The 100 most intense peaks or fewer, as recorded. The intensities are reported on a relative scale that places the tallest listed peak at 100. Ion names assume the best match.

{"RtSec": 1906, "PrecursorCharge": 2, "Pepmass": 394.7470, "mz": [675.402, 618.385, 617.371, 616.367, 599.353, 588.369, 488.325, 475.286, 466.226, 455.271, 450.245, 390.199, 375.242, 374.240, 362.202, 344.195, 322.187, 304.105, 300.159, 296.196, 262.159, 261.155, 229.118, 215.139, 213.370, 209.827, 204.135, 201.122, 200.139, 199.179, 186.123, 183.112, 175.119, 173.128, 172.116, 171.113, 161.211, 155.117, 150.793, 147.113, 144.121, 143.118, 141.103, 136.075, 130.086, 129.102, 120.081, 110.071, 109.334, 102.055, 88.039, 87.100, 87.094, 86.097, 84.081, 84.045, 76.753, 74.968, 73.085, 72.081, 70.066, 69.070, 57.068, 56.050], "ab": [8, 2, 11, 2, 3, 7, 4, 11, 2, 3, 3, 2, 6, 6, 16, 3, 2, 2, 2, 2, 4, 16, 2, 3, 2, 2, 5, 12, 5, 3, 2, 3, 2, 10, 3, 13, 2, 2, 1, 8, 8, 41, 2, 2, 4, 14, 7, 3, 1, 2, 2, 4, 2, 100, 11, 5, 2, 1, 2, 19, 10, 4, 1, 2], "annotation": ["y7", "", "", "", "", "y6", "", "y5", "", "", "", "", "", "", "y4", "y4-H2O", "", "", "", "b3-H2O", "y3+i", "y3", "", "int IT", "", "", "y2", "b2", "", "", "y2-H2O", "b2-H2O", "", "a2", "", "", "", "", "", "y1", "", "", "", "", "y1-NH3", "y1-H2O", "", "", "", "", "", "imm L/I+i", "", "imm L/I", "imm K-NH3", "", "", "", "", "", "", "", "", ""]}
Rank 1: ISIITGGK
Probability correct: 0.99
Not ruled out: nothing close
PTMs: none
Theoretical neutral mass: 787.4804 Da
Precursor error: -1.1 ppm
Cleavages seen: 7 of 7
Order not fixed by the main ion series: none

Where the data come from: The specimen is from Maribacter sp. MAR_2009_72. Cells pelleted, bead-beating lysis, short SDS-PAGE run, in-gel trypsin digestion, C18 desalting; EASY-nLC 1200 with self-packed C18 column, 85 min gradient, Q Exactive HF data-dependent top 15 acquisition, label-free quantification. Experimental condition: strain: MAR_2009_72 (DSM 29384); material: cells; medium: HaHa_100V with 0.3 g/L casamino acids; treatment: galactose; dose: 2 g/L; time: harvest at OD600 0.25. enzyme=trypsin. The peptide ions were fragmented by HCD; the mass spectrometer was Q Exactive HF.